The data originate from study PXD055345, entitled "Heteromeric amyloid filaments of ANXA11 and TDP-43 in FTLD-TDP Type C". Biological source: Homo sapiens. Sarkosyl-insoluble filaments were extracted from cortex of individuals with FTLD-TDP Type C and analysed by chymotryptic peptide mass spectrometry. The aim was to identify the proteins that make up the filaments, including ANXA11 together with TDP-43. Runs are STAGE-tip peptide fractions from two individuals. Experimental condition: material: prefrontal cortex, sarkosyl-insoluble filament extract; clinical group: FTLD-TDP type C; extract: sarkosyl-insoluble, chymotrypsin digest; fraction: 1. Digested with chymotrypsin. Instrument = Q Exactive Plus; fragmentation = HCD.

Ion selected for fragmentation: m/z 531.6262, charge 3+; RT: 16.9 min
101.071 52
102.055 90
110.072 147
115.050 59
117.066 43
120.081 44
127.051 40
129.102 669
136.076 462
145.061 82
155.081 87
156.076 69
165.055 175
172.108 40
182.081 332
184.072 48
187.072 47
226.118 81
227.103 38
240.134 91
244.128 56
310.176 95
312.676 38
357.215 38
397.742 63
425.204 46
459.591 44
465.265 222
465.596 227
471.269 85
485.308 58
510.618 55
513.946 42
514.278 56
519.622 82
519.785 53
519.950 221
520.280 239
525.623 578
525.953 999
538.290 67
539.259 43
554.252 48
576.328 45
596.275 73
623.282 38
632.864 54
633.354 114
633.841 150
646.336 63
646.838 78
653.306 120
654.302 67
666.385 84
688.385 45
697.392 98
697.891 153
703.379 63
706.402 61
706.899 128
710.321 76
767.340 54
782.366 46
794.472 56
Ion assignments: 182.081 (y1), 310.176 (y2), 425.204 (y3), 538.290 (y4), 666.385 (y5), 794.472 (y6), 397.742 (y6++), 632.864 (y10++), 697.392 (y11++), 465.265 (y11+++), 706.402 (b12++), 520.280 (y4-H2O), 688.385 (y11-H2O++), 554.252 (b5-NH3), 782.366 (b7-NH3), 519.785 (b9-NH3++), 576.328 (b10-NH3++), 633.354 (b11-H2O++), 633.841 (b11-NH3++), 697.891 (b12-NH3++), 101.071 (a1), 172.108 (a2), 525.623 (precursor-H2O+++), 525.953 (precursor-NH3+++), 244.128 (DK internal), 357.215 (VEK internal), 485.308 (VEKK internal), 102.055 (immonium E), 136.076 (immonium Y), 465.596 (y11+++ isotope)
First choice: QAEKNVEKKIDKY (prob. 0.99)
Calculated mass: 1591.8570 Da; Error: -0.1 ppm; Matched intensity: 60%; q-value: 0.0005; Source protein: Large ribosomal subunit protein uL13 (RPL13A, P40429); Location: 180-192; Protein's organism: Homo sapiens; Neutral mass: 1591.857 Da; Stretches of unproven order: Q1-A2, K4-E7